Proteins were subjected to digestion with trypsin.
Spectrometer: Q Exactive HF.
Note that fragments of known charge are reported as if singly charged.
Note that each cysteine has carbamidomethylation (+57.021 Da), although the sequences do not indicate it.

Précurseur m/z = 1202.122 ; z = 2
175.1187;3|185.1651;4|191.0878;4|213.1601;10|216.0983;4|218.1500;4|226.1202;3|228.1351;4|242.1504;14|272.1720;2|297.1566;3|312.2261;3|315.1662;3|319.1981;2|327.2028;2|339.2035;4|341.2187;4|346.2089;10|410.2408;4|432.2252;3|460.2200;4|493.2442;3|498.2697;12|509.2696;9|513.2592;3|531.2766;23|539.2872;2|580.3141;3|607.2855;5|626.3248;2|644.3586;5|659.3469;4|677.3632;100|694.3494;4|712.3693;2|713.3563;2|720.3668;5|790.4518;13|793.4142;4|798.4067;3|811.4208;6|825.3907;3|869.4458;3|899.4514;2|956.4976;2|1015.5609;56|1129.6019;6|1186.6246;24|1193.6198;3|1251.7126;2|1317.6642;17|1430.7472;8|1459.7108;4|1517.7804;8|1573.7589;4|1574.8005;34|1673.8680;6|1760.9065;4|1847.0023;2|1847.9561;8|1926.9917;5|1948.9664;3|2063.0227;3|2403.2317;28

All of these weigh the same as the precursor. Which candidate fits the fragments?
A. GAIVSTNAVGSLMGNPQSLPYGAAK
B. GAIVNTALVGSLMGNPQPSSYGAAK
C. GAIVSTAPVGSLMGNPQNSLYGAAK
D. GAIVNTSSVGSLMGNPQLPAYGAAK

D
Matching b and y ions: 7 for A, 8 for B, 6 for C and 19 for D.

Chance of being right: 99%
Ion assignments:
185.1651: internal-IV-CO
213.1601: internal-IV
216.0983: internal-NT
218.1500: y2+
226.1202: internal-PQ
242.1504: b3+
297.1566: internal-VNT-H2O
315.1662: internal-VNT
327.2028: internal-IVN
339.2035: internal-PQL
341.2187: b4+
346.2089: y4+
410.2408: internal-QLPA
460.2200: internal-PAYGA
509.2696: y5+
539.2872: b6-NH3+
580.3141: y6+
677.3632: y7+
712.3693: b8-H2O+
790.4518: y8+
869.4458: b10-NH3+
1015.5609: y10+
1129.6019: y11+
1186.6246: y12+
1193.6198: precursor-NH3++
1317.6642: y13+
1430.7472: y14+
1517.7804: y15+
1574.8005: y16+
1673.8680: y17+
1760.9065: y18+
1948.9664: y20+
2063.0227: y21+
2403.2317: precursor+